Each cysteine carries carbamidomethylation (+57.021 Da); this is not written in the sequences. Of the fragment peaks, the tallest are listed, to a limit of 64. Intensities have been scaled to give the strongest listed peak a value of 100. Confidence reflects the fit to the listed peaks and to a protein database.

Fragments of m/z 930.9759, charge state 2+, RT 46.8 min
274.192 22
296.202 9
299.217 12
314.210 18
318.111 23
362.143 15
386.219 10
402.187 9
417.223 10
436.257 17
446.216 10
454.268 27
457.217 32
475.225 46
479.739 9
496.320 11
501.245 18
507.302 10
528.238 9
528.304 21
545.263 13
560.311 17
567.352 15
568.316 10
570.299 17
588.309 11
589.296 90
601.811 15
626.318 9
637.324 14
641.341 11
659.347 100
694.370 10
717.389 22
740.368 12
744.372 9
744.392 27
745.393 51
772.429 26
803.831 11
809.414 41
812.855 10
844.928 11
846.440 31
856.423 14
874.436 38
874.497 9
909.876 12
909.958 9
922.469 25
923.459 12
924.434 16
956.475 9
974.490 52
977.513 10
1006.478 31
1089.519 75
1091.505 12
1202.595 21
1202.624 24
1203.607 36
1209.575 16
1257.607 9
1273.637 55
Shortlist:
1) LMETLAIDQEKADEVR - very high, 99%
Modifications: none | Formula: C78H133N21O29S | Monoisotopic mass: 1859.9299 Da | Mass error: +4.0 ppm
Peak assignments: {"274.192": "y2", "457.217": "b4-18", "475.225": "b4", "545.263": "y9^2", "560.311": "a5", "570.299": "b5-18", "588.309": "b5", "589.296": "y5", "601.811": "y10^2", "637.324": "y11^2", "641.341": "b6-18", "659.347": "b6", "717.389": "y6", "744.392": "y13^2", "772.429": "b7", "846.440": "y7", "874.436": "y15^2", "922.469": "parent-17^2", "956.475": "y8-18", "974.490": "y8", "1089.519": "y9", "1202.595": "y10", "1273.637": "y11"}

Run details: The sample derives from Adineta vaga. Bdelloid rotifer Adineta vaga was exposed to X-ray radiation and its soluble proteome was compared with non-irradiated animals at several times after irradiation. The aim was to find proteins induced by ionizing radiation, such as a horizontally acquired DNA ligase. Recorded for this sample: material: whole animal soluble protein extract. Proteolytic enzyme: trypsin. For these measurements the instrument was timsTOF Pro.